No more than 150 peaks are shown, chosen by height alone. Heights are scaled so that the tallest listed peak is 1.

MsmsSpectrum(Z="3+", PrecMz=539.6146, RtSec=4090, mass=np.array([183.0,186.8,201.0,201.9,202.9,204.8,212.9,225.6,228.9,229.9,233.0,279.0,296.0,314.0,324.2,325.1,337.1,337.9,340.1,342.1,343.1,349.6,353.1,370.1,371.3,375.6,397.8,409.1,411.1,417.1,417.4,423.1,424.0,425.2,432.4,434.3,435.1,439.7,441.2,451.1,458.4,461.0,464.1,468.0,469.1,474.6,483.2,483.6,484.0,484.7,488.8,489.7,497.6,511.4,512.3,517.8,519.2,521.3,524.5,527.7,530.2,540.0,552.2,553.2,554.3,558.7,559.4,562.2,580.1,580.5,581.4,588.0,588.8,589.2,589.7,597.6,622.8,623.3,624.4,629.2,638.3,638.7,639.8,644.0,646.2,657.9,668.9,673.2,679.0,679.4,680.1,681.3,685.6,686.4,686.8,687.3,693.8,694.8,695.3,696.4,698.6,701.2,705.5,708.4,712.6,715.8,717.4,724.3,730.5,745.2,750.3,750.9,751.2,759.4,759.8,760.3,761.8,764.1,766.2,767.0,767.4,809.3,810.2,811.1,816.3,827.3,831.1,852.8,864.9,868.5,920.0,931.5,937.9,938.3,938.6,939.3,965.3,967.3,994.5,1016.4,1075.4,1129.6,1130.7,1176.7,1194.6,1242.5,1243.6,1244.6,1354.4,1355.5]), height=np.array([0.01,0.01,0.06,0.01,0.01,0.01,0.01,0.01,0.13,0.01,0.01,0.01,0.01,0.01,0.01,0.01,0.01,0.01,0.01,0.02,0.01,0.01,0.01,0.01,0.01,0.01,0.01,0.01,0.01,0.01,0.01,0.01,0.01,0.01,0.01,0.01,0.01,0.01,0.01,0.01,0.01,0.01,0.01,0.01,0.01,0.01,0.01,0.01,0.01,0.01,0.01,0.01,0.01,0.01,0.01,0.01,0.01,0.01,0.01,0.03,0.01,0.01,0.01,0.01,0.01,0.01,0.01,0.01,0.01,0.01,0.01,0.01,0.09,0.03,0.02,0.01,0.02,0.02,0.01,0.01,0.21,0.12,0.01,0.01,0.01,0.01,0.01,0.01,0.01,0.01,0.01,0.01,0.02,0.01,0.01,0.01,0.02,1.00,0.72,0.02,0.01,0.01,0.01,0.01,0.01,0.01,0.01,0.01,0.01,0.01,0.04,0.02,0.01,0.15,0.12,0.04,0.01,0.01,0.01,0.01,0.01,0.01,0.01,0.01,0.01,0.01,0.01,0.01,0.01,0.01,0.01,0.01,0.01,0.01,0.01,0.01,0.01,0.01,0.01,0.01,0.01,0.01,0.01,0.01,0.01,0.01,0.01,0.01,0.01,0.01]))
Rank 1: VEIVTHEWAEYLK
Chance of being right: 99%
Modifications: none
Mass error: -1.6 ppm
Intensity explained: 48%
Bond coverage: 3 of 12
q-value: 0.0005
Observed mass: 1615.822 Da
Fragment assignments:
m/z 638.3: y10(2+)
m/z 694.8: y11(2+)
m/z 759.4: y12(2+)
m/z 228.9: b2
m/z 750.3: y12-18(2+)
m/z 201.0: a2
m/z 588.8: y9(2+) or b10-18(2+)

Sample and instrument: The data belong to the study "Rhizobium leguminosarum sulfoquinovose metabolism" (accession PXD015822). The sample derives from Rhizobium cf. leguminosarum. Experimental condition: material: whole cell lysate; treatment: sulfoquinovose. Peptides were produced with trypsin as the protease. Mass spectrometer LTQ Orbitrap Elite, fragmentation CID. Fragments were measured at unit resolution, so match them within 0.5 m/z.